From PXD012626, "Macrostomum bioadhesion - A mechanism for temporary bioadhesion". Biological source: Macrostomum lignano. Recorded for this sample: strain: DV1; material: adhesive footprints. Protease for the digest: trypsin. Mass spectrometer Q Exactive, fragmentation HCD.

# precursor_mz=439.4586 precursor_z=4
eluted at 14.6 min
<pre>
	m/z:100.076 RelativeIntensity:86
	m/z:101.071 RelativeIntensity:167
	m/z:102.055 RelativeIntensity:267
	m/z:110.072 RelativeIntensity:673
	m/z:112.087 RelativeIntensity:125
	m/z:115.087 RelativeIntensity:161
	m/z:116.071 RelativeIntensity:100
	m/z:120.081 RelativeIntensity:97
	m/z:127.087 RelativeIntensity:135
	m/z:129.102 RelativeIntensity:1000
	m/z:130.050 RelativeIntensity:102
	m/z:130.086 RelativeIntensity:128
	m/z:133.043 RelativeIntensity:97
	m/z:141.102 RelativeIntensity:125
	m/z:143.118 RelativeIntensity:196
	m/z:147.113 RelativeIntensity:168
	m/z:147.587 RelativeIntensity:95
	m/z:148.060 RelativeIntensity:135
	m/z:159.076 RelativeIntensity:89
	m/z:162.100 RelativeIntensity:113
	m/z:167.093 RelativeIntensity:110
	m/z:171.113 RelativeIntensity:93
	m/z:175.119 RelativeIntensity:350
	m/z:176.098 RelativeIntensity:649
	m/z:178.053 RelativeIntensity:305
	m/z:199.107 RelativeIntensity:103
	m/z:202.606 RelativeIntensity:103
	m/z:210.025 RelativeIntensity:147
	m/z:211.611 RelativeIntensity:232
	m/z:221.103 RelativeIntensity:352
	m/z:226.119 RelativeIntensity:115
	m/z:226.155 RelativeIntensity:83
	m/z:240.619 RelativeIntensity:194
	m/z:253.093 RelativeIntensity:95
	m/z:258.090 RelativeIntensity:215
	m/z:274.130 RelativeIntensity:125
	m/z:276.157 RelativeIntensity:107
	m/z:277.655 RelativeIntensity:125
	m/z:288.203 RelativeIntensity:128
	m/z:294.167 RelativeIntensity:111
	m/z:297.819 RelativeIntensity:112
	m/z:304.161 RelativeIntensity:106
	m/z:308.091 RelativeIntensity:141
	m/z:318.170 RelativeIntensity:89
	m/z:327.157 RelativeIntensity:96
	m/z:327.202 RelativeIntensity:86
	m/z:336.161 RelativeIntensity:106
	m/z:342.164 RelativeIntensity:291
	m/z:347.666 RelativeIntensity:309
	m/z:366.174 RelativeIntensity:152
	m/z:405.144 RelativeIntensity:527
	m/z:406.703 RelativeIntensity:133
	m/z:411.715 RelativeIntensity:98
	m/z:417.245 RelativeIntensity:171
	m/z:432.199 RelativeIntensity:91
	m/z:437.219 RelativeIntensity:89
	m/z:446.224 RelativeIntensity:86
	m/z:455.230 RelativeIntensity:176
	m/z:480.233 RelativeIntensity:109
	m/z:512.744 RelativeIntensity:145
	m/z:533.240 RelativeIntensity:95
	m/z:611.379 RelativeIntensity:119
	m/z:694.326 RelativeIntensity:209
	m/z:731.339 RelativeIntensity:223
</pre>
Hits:
1. RHE[+57.0215]VDKSDPTKPC[+57.0215]E 35%
2. [+57.0215]-RHEVDKSDPTKPC[+57.0215]E 30%
3. RH[+57.0215]EVDKSDPTKPC[+57.0215]E 20%
Protein: Uncharacterized protein (BOX15_Mlig017599g1, A0A267EEH9)
Location: 151-164
Taxon: Macrostomum lignano
Explained peaks (first sequence):
148.060,y1
308.091,y2
405.144,y3
533.240,y4
731.339,y6
366.174,y6(2+)
294.167,b2
147.587,b2(2+)
480.233,b3
240.619,b3(2+)
694.326,b5
347.666,b5(2+)
411.715,b6(2+)
455.230,b7(2+)
512.744,b8(2+)
342.164,b8(3+)
130.050,y1-H2O
276.157,b2-H2O
446.224,b7-H2O(2+)
327.202,int. PTK
102.055,imm. E
110.072,imm. H
112.087,imm. R-NH3
133.043,imm. C(cam)